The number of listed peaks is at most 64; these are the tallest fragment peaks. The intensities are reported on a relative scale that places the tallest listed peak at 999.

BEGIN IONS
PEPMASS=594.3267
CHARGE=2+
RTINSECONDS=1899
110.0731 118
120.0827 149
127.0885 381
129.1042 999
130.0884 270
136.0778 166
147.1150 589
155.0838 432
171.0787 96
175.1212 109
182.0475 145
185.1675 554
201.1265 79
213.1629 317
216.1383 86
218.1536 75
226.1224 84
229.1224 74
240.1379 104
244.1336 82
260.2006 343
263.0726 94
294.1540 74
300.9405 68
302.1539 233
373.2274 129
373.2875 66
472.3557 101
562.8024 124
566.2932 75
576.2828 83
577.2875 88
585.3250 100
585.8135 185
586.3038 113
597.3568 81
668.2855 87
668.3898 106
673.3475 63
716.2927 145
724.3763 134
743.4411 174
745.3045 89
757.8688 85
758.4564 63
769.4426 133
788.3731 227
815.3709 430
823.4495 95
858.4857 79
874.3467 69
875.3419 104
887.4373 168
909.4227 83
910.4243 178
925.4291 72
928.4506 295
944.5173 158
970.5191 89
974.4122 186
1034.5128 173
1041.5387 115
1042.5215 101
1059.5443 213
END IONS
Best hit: KDGENGDVILK (prob. 0.99)
Molecular formula: C50H86N14O19
Theoretical neutral mass: 1186.6194 Da
Cleavages seen: 7 of 10
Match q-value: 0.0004
Protein: S-ribosylhomocysteine lyase (luxS, A0AAW9K7S4)
Location: 24-34
Species: Carnobacterium maltaromaticum
Order not fixed by the main ion series: G3-E4, N5-D7
Matched peaks:
y1-H2O	129.10
y1-NH3	130.09
y1	147.12
a2	216.14
b2-H2O	226.12
b2	244.13
y2	260.20
y3	373.29
y4	472.36
parent-H2O²⁺	585.33
parent-NH3²⁺	585.81
b7	716.29
y7	758.46
b8	815.37
b9	928.45
y9	944.52
b10	1041.54
y10-NH3	1042.52
y10	1059.54

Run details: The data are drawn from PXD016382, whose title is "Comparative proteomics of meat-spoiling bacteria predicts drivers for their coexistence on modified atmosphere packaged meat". Experimental condition: material: bacterial cells; medium: meat simulation medium; time: exponential growth phase. The protein sample was treated with trypsin for digestion. MS2 spectra: HCD, acquired on Q Exactive HF-X.